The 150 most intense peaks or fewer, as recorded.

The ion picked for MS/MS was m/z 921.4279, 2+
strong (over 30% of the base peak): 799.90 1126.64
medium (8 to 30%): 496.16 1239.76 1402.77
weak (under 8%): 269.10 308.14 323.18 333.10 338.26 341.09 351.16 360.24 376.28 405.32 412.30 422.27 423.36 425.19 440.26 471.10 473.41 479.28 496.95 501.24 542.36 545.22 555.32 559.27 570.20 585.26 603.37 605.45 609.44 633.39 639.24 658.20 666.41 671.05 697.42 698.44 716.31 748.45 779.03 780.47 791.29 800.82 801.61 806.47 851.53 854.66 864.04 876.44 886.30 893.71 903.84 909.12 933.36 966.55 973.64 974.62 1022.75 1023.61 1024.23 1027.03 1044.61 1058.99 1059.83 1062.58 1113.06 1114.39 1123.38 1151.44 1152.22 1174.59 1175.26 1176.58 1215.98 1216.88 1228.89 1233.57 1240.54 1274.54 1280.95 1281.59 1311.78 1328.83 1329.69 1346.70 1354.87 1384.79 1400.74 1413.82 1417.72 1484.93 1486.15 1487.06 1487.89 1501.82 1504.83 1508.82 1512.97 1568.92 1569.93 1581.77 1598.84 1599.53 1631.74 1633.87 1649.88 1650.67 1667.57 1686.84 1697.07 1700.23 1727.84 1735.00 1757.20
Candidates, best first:
#1 DQPVYLC[Carbamidomethyl]DANGIASYR	very high
Modifications: carbamidomethylation on C7
Molecular formula: C79H120N22O27S
Precursor mass error: -0.1 ppm
Matched intensity: 65%
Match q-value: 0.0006
Source protein: Uncharacterized protein (NWMN_1438, A0A0H3K8R8)
Residues: 82-97
Species: Staphylococcus aureus
Observed mass: 1840.841 Da
Annotated peaks: 425.19 = y3 +SYR, 496.16 = y4 +A, 609.44 = y5 +I, 666.41 = y6 +G, 780.47 = y7 +N, 851.53 = y8 +A, 966.55 = y9 +D, 1126.64 = y10 +C[Carbamidomethyl], 1239.76 = y11 +L, 1402.77 = y12 +Y, 1598.84 = y14 +PV, 799.90 = y14++, 864.04 = y15++ +Q, 440.26 = b4, 603.37 = b5 +Y, 716.31 = b6 +L, 876.44 = b7 +C[Carbamidomethyl], 1062.58 = b9 +DA, 1176.58 = b10 +N, 1346.70 = b12 +GI, 1417.72 = b13 +A, 1329.69 = b12-NH3

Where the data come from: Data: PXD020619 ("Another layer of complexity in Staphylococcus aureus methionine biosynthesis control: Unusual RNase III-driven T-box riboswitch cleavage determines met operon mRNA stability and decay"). The specimen is from Staphylococcus aureus subsp. aureus str. Newman. Experimental condition: strain: Newman; material: cells; medium: chemically defined medium without methionine; treatment: methionine addition after methionine deprivation; dose: 10 mM methionine. The proteins were cleaved with trypsin. Fragment m/z values are accurate only to about 0.5.